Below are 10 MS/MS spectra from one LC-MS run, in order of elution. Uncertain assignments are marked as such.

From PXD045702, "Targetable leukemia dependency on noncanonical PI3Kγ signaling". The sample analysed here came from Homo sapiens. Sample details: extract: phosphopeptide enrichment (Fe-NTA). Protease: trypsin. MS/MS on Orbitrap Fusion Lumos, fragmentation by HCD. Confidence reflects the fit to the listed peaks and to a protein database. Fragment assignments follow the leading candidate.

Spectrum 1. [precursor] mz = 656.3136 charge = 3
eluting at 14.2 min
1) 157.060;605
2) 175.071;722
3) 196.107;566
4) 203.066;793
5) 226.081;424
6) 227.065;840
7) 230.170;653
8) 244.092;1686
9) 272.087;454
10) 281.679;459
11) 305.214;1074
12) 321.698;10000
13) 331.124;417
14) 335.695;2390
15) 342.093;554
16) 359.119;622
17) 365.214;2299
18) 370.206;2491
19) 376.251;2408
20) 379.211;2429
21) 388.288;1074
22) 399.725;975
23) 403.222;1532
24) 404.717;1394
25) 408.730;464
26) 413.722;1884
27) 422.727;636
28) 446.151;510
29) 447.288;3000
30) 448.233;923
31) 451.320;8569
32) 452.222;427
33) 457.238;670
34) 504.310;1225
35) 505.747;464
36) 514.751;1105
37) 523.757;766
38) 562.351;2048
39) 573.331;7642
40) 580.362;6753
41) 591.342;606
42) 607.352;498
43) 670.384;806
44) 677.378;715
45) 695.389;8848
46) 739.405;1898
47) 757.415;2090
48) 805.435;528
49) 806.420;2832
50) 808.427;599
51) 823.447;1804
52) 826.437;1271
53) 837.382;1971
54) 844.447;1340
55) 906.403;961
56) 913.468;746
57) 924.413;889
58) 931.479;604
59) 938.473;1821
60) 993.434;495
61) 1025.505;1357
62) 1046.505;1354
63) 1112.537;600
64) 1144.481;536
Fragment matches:
451.320  y1
580.362  y2
695.389  y3
823.447  y4
938.473  y5
1025.505  y6
1112.537  y7
376.251  b1
447.288  b2
504.310  b3
1144.481  b9
562.351  y2-H2O
281.679  y2-H2O++
677.378  y3-H2O
805.435  y4-H2O
806.420  y4-NH3
403.222  y4-H2O++
573.331  b4-H3PO4
670.384  b5-H3PO4
757.415  b6-H3PO4
837.382  b6-H2O
844.447  b7-H3PO4
924.413  b7-H2O
931.479  b8-H3PO4
1046.505  b9-H3PO4
157.060  int SS-H2O
175.071  int SS
203.066  int SD
244.092  int DQ
331.124  int SDQ
359.119  int DQD
446.151  int SDQD
305.214  intact tag
ID: (+304.21)-AAGS(+79.97)PSSSDQDEK(+304.21)
Probability correct: 0.95
Mods: a TMTpro tag on the N-terminus, phosphorylation on S4 and a TMTpro tag on K13
Protein's organism: Homo sapiens

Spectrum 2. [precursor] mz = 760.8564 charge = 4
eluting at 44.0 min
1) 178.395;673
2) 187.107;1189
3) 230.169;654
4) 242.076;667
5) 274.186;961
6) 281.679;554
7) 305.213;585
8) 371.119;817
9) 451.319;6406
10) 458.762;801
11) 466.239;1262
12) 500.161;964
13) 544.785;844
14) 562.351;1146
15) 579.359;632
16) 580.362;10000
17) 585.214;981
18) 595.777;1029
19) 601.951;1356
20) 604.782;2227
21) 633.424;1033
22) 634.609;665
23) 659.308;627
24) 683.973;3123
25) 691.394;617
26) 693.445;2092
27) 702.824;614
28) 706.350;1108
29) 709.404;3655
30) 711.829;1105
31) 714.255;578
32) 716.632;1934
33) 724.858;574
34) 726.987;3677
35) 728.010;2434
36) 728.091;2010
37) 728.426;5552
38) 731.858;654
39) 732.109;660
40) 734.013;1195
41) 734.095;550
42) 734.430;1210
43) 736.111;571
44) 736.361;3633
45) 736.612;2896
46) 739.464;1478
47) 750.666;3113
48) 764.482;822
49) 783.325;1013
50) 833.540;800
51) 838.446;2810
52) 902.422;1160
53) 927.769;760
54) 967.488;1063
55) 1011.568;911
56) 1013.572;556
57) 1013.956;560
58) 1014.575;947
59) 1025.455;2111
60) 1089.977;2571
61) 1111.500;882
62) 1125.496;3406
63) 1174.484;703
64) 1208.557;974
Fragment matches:
451.319  y1
580.362  y2
693.445  y3
764.482  y4
1013.956  y15++
634.609  b14+++
716.632  b16+++
1174.484  b18++
783.325  b18+++
562.351  y2-H2O
281.679  y2-H2O++
458.762  b6-H3PO4++
544.785  b8-H3PO4++
902.422  b14-H3PO4++
1025.455  b16-H3PO4++
1089.977  b17-H3PO4++
1125.496  b18-H3PO4++
736.361  precursor-H3PO4++++
305.213  intact tag
736.612  precursor-H3PO4++++ 13C
ID: (+304.21)-RESVAS(+79.97)GDDRAEEDMDEAIEK(+304.21)
Probability correct: 0.65
Lower-ranked matches: (+304.21)-RES(+79.97)VASGDDRAEEDMDEAIEK(+304.21) (prob. 0.20)
Positional isomers that this scan does not fully resolve.
Protein's organism: Homo sapiens

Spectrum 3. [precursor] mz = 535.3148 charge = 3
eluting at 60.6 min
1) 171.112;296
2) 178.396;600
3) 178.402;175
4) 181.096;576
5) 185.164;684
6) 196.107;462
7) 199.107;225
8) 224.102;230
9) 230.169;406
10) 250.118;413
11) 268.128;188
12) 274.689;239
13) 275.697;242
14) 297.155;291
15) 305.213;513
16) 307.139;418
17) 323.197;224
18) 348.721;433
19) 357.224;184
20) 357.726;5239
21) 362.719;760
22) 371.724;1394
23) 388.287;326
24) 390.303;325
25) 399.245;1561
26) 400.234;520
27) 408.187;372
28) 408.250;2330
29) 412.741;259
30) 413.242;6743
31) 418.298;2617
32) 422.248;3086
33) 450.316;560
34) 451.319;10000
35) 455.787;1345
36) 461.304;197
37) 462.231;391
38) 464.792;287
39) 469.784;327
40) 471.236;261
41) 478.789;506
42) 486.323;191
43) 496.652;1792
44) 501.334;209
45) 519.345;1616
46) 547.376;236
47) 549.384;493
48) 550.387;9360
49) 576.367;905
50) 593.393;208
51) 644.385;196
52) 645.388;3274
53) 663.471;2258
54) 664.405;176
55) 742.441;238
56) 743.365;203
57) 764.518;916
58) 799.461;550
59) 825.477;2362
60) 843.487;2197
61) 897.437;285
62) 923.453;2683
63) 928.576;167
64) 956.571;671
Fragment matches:
451.319  y1
550.387  y2
275.697  y2++
663.471  y3
764.518  y4
418.298  b1
519.345  b2
576.367  b3
743.365  b4
501.334  b2-H2O
645.388  b4-H3PO4
742.441  b5-H3PO4
843.487  b6-H3PO4
923.453  b6-H2O
956.571  b7-H3PO4
390.303  a1
171.112  int PT-CO
181.096  int PT-H2O
199.107  int PT
305.213  intact tag
ID: (+304.21)-ITGS(+79.97)PTLVK(+304.21)
Probability correct: 0.99
Mods: a TMTpro tag on the N-terminus, phosphorylation on S4 and a TMTpro tag on K9
Protein's organism: Homo sapiens

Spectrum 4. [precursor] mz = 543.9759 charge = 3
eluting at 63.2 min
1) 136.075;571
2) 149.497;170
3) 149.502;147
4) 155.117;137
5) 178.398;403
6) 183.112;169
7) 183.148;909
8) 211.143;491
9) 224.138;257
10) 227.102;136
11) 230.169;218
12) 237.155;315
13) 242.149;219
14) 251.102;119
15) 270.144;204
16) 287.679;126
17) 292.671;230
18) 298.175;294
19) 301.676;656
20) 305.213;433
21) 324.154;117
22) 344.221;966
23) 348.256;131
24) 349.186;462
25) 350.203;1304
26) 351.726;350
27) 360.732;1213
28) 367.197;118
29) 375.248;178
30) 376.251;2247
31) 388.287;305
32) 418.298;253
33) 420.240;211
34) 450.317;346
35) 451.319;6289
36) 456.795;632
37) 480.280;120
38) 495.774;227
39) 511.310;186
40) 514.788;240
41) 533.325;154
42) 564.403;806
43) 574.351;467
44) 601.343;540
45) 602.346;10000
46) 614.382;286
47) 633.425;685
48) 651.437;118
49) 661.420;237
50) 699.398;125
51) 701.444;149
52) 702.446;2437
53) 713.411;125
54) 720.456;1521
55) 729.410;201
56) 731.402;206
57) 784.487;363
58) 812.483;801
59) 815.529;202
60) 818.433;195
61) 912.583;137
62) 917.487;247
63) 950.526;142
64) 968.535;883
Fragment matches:
451.319  y1
564.403  y2
731.402  y3
818.433  y4
514.788  y6++
376.251  b1
602.346  b3
699.398  b4
812.483  b5
633.425  y3-H3PO4
720.456  y4-H3PO4
360.732  y4-H3PO4++
968.535  b7-H3PO4
348.256  a1
574.351  a3
784.487  a5
511.310  precursor-H3PO4+++
183.148  int PL-CO
211.143  int PL
227.102  int PE
298.175  int PLS
324.154  int PEP
305.213  intact tag
ID: (+304.21)-APEPLSS(+79.97)LK(+304.21)
Probability correct: 0.85
Lower-ranked matches: (+304.21)-APEPLS(+79.97)SLK(+304.21) (prob. 0.15)
Positional isomers that this scan does not fully resolve.
Mods: a TMTpro tag on the N-terminus, phosphorylation on S7 and a TMTpro tag on K9
Protein's organism: Homo sapiens

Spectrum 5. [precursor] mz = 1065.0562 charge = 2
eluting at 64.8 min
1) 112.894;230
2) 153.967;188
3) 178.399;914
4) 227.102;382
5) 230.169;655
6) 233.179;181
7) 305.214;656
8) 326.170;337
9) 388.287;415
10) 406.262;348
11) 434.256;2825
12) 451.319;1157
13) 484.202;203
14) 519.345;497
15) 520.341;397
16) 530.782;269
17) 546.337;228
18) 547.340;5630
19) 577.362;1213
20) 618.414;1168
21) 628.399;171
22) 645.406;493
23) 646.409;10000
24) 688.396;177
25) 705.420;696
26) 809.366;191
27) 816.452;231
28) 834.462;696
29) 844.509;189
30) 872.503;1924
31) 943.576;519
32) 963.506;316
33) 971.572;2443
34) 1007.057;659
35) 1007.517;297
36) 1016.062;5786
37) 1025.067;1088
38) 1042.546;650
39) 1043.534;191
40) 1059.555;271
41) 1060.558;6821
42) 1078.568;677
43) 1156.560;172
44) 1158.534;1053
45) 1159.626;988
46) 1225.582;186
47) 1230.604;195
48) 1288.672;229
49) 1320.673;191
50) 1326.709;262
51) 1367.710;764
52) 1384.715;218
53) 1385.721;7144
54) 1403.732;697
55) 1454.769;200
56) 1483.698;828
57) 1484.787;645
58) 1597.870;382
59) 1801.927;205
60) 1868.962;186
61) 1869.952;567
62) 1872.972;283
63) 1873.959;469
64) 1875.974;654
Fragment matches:
451.319  y1
1158.534  y7
1483.698  y10
434.256  b1
547.340  b2
646.409  b3
872.503  b5
971.572  b6
1326.709  b9
1454.769  b10
520.341  y2-H3PO4
577.362  y3-H3PO4
705.420  y4-H3PO4
834.462  y5-H3PO4
963.506  y6-H3PO4
1060.558  y7-H3PO4
530.782  y7-H3PO4++
1159.626  y8-H3PO4
1288.672  y9-H3PO4
1385.721  y10-H3PO4
1484.787  y11-H3PO4
1597.870  y12-H3PO4
628.399  b3-H2O
406.262  a1
519.345  a2
618.414  a3
844.509  a5
943.576  a6
1016.062  precursor-H3PO4++
227.102  int PE
326.170  int VPE
484.202  int PEEQ
305.214  intact tag
ID: (+304.21)-ELVPEVPEEQGS(+79.97)K(+304.21)
Probability correct: 0.99
Mods: a TMTpro tag on the N-terminus, phosphorylation on S12 and a TMTpro tag on K13
Protein's organism: Homo sapiens

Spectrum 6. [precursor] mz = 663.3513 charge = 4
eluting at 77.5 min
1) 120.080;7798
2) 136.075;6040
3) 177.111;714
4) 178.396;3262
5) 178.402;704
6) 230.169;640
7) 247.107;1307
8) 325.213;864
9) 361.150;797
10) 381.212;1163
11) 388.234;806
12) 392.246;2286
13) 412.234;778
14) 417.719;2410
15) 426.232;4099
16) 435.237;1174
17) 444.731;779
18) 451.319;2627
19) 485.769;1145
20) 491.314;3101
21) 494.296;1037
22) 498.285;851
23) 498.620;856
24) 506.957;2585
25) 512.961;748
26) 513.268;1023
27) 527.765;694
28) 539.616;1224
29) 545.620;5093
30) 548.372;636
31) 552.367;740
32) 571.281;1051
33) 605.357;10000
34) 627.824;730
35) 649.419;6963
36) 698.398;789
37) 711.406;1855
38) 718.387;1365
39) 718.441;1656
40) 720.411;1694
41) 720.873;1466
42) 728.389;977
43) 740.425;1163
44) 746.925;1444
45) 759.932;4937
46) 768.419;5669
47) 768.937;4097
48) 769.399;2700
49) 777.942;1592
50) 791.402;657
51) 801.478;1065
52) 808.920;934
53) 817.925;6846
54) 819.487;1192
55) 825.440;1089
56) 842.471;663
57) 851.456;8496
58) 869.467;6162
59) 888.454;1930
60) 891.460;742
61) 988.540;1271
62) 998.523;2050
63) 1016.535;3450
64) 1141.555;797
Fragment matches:
451.319  y1
552.367  y2
649.419  y3
325.213  y3++
527.765  y6++
1141.555  y7
571.281  y7++
627.824  y8++
720.873  y10++
769.399  y11++
513.268  y11+++
817.925  y12++
545.620  y12+++
891.460  y13++
392.246  b1
491.314  b2
605.357  b3
768.419  b4
869.467  b5
1016.535  b6
718.441  y4-H3PO4
819.487  y5-H3PO4
720.411  y11-H3PO4++
768.937  y12-H3PO4++
808.920  y12-H2O++
842.471  y13-H3PO4++
851.456  b5-H2O
998.523  b6-H2O
740.425  a4
988.540  a6
381.212  int PPSV
494.296  int PPSVI
120.080  immonium F
136.075  immonium Y
ID: (+304.21)-SVNYTFPPSVISHTS(+79.97)PTK(+304.21)
Probability correct: 0.98
Mods: a TMTpro tag on the N-terminus, phosphorylation on S15 and a TMTpro tag on K18
Protein's organism: Homo sapiens

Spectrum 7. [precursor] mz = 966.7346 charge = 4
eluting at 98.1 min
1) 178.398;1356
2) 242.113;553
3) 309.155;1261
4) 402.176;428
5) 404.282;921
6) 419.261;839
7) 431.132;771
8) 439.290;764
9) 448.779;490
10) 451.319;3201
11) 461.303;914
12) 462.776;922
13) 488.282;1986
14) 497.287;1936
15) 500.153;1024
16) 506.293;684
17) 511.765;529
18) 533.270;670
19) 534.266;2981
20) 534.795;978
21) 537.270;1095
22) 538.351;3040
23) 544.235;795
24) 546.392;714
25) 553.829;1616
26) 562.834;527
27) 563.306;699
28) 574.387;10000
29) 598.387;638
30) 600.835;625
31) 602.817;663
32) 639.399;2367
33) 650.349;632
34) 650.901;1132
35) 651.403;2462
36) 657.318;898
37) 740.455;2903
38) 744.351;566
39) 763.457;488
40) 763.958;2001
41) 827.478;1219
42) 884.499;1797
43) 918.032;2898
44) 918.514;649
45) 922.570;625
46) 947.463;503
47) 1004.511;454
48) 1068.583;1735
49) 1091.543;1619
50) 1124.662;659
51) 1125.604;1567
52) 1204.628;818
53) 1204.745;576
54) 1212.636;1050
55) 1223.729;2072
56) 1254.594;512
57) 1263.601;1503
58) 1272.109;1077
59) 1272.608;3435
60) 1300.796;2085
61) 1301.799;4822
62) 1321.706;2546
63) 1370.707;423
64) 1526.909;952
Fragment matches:
451.319  y1
538.351  y2
639.399  y3
827.478  y5
884.499  y6
1068.583  y8
534.795  y8++
1125.604  y9
563.306  y9++
1212.636  y10
1370.707  y12
1272.109  y25++
404.282  b1
461.303  b2
574.387  b3
1321.706  b10
1263.601  y25-NH3++
1004.511  b7-H2O
1091.543  b8-H2O
1124.662  b9-H3PO4
1204.628  b9-H2O
1223.729  b10-H3PO4
546.392  a3
242.113  int PGS
544.235  int PGSSSQ
ID: (+304.21)-VGLPS(+79.97)PSSLVPGSSSQLSGNGNSGTSGPSGSTTSK(+304.21)
Probability correct: 0.90
Mods: a TMTpro tag on the N-terminus, phosphorylation on S5 and a TMTpro tag on K35
Protein's organism: Homo sapiens

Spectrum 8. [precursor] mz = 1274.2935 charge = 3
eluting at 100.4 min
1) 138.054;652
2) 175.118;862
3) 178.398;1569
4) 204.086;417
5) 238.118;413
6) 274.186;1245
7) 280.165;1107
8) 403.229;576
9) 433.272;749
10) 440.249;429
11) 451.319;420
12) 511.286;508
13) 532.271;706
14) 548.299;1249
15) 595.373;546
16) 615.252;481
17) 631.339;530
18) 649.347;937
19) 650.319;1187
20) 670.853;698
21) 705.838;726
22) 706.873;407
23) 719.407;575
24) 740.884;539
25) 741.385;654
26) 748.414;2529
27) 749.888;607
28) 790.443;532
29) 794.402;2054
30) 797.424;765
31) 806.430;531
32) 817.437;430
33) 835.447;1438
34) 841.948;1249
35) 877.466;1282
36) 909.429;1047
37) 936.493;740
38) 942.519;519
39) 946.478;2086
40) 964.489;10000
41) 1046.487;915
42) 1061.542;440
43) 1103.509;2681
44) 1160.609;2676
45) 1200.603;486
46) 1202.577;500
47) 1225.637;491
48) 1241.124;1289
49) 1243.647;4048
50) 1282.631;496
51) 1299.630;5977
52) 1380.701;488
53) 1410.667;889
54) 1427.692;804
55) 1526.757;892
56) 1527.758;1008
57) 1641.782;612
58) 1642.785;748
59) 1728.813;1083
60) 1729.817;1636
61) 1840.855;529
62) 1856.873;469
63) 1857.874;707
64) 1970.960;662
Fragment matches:
175.118  y1
274.186  y2
403.229  y3
532.271  y4
631.339  y5
794.402  y6
909.429  y7
1046.487  y8
1103.509  y9
1202.577  y10
1299.630  y11
650.319  y11++
1427.692  y12
1526.757  y13
1641.782  y14
1728.813  y15
1856.873  y16
433.272  b1
548.299  b2
649.347  b3
748.414  b4
835.447  b5
964.489  b6
1061.542  b7
1160.609  b8
1410.667  y12-NH3
705.838  y12-NH3++
817.437  b5-H2O
946.478  b6-H2O
1243.647  b9-H3PO4
936.493  a6
440.249  int PASLA
511.286  int PASLAA
1527.758  y13 13C
1642.785  y14 13C
1729.817  y15 13C
1857.874  y16 13C
ID: (+304.21)-QDTVSEPVT(+79.97)PASLAALQSDVQPVGHDYVEEVR
Probability correct: 0.95
Mods: a TMTpro tag on the N-terminus and phosphorylation on T9
Protein's organism: Homo sapiens

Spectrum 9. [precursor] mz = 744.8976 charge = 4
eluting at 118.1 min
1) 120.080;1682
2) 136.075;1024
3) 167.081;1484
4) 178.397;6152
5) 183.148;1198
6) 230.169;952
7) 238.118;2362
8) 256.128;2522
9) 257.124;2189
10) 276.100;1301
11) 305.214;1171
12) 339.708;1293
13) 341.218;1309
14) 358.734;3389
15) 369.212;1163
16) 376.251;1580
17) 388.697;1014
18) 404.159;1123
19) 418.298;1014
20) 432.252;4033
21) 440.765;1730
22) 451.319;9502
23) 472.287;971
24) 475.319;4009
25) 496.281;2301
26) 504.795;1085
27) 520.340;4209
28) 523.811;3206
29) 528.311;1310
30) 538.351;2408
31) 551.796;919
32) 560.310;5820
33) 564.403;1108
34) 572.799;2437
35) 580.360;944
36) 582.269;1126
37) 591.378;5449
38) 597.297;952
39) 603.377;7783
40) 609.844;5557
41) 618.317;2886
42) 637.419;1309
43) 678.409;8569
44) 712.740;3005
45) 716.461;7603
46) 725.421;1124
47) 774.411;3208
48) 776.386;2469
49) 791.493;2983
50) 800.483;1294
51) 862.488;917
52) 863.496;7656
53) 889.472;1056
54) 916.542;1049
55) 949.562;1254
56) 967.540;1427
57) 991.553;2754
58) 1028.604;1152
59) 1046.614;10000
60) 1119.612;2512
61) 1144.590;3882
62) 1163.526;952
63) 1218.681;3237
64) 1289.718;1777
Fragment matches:
451.319  y1
618.317  y2
776.386  y4
388.697  y4++
889.472  y5
1144.590  y8
572.799  y8++
376.251  b1
475.319  b2
603.377  b3
716.461  b4
863.496  b5
991.553  b6
1119.612  b7
1218.681  b8
1289.718  b9
520.340  y2-H3PO4
591.378  y3-H3PO4
678.409  y4-H3PO4
339.708  y4-H3PO4++
791.493  y5-H3PO4
949.562  y7-H3PO4
1046.614  y8-H3PO4
523.811  y8-H3PO4++
238.118  int PSA-H2O
256.128  int PSA
257.124  int QQ
276.100  int M(+15.99)Q
341.218  int VQL
369.212  int LPSA
404.159  int M(+15.99)QQ
305.214  intact tag
ID: (+304.21)-AVQLM(+15.99)QQVASNGATLPSALSAS(+79.97)K(+304.21)
Probability correct: 0.99
Mods: a TMTpro tag on the N-terminus, oxidation on M5, phosphorylation on S22 and a TMTpro tag on K23
Protein's organism: Homo sapiens

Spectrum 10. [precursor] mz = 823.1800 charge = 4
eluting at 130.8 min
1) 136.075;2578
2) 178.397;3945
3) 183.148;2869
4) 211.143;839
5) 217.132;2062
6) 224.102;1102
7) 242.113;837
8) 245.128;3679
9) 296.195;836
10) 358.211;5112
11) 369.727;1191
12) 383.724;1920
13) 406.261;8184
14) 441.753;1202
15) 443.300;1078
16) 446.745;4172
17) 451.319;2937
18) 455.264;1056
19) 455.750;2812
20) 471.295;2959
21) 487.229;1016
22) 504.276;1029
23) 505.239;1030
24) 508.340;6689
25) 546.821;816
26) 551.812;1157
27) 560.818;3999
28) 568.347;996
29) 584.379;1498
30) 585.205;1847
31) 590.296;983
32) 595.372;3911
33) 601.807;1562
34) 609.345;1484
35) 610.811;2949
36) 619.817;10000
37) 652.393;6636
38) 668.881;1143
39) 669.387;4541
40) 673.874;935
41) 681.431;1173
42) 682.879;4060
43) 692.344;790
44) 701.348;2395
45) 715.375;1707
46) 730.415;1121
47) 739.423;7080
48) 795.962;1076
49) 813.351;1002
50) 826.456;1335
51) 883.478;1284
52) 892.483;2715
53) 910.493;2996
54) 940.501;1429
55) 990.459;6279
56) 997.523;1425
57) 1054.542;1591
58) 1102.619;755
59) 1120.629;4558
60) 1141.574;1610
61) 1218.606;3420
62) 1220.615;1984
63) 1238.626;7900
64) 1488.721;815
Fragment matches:
451.319  y1
508.340  y2
595.372  y3
652.393  y4
739.423  y5
826.456  y6
883.478  y7
940.501  y8
997.523  y9
1054.542  y10
1141.574  y11
1238.626  y12
619.817  y12++
701.348  y13++
1488.721  y14
406.261  b1
1218.606  b9
1220.615  y12-H2O
610.811  y12-H2O++
692.344  y13-H2O++
669.387  b4-H3PO4
910.493  b7-H3PO4
990.459  b7-H2O
1120.629  b9-H3PO4
183.148  int PL-CO
211.143  int PL
217.132  int PF-CO
224.102  int PGS-H2O
242.113  int PGS
245.128  int PF
358.211  int LPF
455.264  int PLPF
471.295  int LPFL
568.347  int PLPFL
584.379  int PFLLL
681.431  int PLPFLL
136.075  immonium Y
ID: (+304.21)-TPPS(+79.97)PGSPLPFLLLSYPSGGGGSSGSGK(+304.21)
Probability correct: 0.95
Mods: a TMTpro tag on the N-terminus, phosphorylation on S4 and a TMTpro tag on K28
Protein's organism: Homo sapiens